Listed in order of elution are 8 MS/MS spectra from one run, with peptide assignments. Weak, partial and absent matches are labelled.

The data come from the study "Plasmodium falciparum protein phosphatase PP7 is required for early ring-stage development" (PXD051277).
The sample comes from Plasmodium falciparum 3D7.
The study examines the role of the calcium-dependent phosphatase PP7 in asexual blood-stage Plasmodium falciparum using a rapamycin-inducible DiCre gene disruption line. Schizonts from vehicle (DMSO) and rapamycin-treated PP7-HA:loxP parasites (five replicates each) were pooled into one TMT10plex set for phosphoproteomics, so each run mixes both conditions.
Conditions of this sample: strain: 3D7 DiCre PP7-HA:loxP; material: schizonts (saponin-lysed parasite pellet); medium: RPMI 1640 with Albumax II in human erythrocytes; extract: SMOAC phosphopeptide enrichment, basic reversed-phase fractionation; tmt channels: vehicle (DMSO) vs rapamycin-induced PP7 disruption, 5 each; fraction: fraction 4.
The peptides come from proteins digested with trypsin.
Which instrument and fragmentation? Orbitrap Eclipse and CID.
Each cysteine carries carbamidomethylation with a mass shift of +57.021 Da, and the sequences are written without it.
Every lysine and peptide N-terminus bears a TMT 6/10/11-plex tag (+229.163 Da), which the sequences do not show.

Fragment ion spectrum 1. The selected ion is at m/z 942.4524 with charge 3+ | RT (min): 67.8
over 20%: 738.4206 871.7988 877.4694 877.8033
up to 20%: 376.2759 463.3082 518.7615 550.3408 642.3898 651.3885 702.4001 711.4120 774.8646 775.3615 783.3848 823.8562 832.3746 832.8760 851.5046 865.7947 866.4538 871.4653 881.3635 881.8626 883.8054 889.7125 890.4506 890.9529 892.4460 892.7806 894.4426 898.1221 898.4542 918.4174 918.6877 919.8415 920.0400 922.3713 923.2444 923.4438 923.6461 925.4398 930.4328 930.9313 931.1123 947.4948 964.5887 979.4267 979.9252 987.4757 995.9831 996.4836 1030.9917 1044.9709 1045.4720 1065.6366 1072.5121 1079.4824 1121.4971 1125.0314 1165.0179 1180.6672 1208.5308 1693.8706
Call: NFNERGVDDIY[Phospho]NILS[Phospho]YFK, probability 0.35; alternatively NFNERGVDDIYNILS[Phospho]Y[Phospho]FK, probability 0.05; alternatively other, probability 0.60
Positional isomers that this scan does not fully resolve.
Neutral mass: 2824.335 Da
Annotated peaks for the first candidate:
y(1)	376.2759
y(9)^2+	775.3615
y(10)^2+	832.8760
b(5)	890.4506
b(6)	947.4948
b(13)^2+	930.4328
y(12)-98^2+	890.9529
y(12)-18^2+	930.9313

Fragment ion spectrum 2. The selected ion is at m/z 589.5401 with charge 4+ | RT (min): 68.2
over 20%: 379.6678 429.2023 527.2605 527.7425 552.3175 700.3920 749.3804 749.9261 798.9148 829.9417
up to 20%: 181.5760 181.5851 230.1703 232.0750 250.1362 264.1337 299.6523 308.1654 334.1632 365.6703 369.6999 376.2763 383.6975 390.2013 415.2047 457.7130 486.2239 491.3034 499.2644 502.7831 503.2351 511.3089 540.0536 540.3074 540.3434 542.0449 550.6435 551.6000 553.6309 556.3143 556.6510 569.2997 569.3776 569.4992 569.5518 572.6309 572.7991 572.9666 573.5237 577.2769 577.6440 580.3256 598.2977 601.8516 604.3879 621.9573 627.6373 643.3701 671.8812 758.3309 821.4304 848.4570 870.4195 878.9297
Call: CHACVGGT[Phospho]VVREDIDK at M+1, probability 0.90
Mods: phosphorylation on T8 | Neutral mass: 2354.131 Da (M+1 peak)
Annotated peaks:
y(1)	376.2763
y(2)	491.3034
y(3)	604.3879
y(5)	848.4570
y(6)^2+	502.7831
y(7)^2+	552.3175
y(8)^2+	601.8516
y(11)^2+	749.3804
y(12)^2+	798.9148
y(13)^2+	878.9297
b(1)	390.2013
b(2)	527.2605
b(2)^2+	264.1337
b(3)	598.2977
b(3)^2+	299.6523
b(4)	758.3309
b(4)^2+	379.6678
b(5)^2+	429.2023
b(6)^2+	457.7130
b(7)^2+	486.2239
b(14)^3+	621.9573
y(9)-98^2+	643.3701
y(10)-98^2+	671.8812
y(11)-98^2+	700.3920
y(12)-98^2+	749.9261
y(13)-98^2+	829.9417
y(13)-17^2+	870.4195
b(8)-98^2+	527.7425
b(9)-98^2+	577.2769
a(2)	499.2644
int. AC	232.0750
whole tag	230.1703

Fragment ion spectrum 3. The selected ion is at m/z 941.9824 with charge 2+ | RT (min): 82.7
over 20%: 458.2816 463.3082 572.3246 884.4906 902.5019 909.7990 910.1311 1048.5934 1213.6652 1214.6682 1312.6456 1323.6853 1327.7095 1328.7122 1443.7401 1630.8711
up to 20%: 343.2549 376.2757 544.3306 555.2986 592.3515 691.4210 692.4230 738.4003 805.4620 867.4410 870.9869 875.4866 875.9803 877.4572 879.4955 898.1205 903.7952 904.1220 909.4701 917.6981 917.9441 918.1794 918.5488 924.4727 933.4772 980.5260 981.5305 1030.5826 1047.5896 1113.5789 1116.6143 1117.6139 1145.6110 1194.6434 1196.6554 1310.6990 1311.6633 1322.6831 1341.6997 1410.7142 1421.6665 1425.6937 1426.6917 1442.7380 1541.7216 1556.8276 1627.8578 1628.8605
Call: unassigned
Neutral mass: 1881.950 Da

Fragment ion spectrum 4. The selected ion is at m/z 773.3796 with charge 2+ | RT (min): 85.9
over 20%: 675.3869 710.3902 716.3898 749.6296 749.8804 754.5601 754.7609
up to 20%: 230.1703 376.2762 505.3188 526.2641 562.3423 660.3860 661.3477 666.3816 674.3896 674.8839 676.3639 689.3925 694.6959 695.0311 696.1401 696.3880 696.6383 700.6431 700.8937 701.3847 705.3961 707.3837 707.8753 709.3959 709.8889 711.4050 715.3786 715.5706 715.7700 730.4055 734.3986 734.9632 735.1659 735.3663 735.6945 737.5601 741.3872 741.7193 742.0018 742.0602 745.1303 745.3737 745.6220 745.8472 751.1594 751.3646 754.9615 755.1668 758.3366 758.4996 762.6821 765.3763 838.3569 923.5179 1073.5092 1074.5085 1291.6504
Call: no peptide assigned
Neutral mass: 1544.745 Da

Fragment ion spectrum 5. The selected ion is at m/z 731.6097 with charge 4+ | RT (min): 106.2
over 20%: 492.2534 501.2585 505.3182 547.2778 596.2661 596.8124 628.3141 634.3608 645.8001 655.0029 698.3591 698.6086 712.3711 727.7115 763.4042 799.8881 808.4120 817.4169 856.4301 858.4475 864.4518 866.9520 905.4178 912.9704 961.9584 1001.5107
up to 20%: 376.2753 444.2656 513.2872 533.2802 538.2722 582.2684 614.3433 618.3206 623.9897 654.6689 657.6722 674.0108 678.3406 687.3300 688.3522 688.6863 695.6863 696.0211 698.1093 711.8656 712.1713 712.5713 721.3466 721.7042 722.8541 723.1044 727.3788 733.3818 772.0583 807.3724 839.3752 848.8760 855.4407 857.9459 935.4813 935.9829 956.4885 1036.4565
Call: not identified
Neutral mass: 2922.410 Da

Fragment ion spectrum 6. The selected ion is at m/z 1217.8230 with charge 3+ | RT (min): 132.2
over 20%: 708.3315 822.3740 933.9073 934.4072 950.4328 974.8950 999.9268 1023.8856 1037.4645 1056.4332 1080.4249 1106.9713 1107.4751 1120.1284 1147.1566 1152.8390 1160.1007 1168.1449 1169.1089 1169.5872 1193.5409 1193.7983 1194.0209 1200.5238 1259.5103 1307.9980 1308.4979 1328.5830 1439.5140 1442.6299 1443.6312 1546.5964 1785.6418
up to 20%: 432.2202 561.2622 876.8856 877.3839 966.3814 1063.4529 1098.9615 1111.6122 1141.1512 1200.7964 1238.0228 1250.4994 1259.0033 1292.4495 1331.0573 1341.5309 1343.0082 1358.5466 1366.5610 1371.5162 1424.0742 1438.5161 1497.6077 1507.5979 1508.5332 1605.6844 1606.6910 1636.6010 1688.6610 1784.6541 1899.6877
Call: unassigned
Neutral mass: 3650.447 Da

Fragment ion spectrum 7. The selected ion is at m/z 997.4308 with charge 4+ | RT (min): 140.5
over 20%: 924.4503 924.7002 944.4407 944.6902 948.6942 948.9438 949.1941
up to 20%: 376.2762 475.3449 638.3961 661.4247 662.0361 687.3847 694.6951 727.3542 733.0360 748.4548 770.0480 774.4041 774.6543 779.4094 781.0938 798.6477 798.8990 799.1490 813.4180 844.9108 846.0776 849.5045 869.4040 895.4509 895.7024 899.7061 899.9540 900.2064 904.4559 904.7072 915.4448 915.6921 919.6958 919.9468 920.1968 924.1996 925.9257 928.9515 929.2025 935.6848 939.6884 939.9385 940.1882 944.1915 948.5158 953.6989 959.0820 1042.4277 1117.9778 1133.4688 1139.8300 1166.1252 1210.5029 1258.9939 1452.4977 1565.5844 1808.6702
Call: unidentified
Neutral mass: 3985.694 Da

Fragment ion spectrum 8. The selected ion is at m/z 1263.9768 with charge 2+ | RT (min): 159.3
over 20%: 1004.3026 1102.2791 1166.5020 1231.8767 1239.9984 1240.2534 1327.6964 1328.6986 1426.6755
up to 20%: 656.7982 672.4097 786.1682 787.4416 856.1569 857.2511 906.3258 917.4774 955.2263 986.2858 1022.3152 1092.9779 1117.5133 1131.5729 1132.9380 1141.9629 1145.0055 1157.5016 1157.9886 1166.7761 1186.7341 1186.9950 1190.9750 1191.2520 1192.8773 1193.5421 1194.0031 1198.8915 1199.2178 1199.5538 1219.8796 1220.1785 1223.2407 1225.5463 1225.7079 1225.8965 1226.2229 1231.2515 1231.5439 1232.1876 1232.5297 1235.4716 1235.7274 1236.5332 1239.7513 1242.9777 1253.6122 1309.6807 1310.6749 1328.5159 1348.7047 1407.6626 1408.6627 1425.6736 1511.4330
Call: unassigned
Neutral mass: 2525.939 Da